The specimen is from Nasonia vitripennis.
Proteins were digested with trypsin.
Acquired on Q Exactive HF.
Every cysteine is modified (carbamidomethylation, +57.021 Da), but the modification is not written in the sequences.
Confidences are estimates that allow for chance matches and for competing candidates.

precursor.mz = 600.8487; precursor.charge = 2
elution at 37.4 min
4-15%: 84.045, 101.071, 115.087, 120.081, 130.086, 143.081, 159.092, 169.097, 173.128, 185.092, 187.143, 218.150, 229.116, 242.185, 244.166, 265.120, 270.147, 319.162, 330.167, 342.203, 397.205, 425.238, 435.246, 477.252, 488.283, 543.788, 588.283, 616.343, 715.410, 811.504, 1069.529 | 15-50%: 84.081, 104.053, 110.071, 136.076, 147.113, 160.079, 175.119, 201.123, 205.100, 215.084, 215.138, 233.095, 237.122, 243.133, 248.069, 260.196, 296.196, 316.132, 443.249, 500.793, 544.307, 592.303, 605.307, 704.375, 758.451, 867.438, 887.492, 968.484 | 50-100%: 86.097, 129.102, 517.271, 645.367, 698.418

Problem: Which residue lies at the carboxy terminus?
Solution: R = arginine.

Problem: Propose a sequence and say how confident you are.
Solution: LSIEIKPSTGR
Assignment confidence: 0.99

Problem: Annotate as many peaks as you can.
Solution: 84.05: imm(E-H2O), 84.08: imm(K-NH3), 86.10: imm(L/I), 173.13: a2, 175.12: y1, 201.12: b2, 296.20: b3-H2O, 330.17: int(SIE), 425.24: b4-H2O, 435.25: y8-H2O^2, 443.25: b4, 500.79: y9^2, 517.27: y5, 544.31: y10^2, 645.37: y6, 758.45: y7, 887.49: y8
Probably co-isolated: MTTYVQQMAK [z=2] - 147.11: y1, 218.15: y2, 233.10: b2, 477.25: y4, 605.31: y5, 704.38: y6, 867.44: y7, 968.48: y8, 1069.53: y9